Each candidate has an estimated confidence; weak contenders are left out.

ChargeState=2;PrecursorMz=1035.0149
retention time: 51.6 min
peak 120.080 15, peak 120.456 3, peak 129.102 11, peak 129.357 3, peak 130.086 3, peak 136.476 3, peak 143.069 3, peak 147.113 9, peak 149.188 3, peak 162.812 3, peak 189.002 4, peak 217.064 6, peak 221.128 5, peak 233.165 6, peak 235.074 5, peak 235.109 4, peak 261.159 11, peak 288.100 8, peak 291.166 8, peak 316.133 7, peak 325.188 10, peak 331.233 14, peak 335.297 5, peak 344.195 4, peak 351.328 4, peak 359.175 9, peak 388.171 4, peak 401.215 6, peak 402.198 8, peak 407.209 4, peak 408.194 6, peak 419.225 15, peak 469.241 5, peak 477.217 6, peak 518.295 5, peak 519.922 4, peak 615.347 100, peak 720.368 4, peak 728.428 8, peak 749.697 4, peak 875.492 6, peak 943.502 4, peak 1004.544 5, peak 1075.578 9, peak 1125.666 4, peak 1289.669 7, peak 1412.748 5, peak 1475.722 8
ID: FLM[+15.9949]SVDADVAEFIPVQGSK
P(correct): 0.99
PTMs: oxidation on M3; Formula: C93H145N21O30S; Mass error: -1.7 ppm; Share of listed intensity explained: 72%; Cleavages seen: 13 of 18; Observed mass: 2068.015 Da
Peak identities: 120.080 imm(F), 129.102 y(1)-18, 130.086 y(1)-17, 147.113 y(1), 217.064 int(M[+15.9949]S-18), 233.165 a(2), 235.074 int(M[+15.9949]S), 261.159 b(2), 291.166 y(3), 325.188 int(PVQ), 344.195 b(3)-64, 401.215 y(4)-18, 402.198 y(4)-17, 408.194 b(3), 419.225 y(4), 469.241 int(PVQGS), 477.217 b(4)-18, 518.295 y(5), 615.347 y(6), 728.428 y(7), 875.492 y(8), 1004.544 y(9), 1075.578 y(10), 1289.669 y(12), 1475.722 y(14)

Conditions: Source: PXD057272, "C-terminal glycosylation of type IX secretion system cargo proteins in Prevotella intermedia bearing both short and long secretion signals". The sample was obtained from Prevotella intermedia ATCC 25611 = DSM 20706. Sample details: strain: ATCC 25611; medium: brain-heart infusion and tryptic soy broth with hemin, vitamin K and cysteine; time: 24 h growth. Cleaved with trypsin. Instrument for these spectra: Orbitrap Fusion Lumos.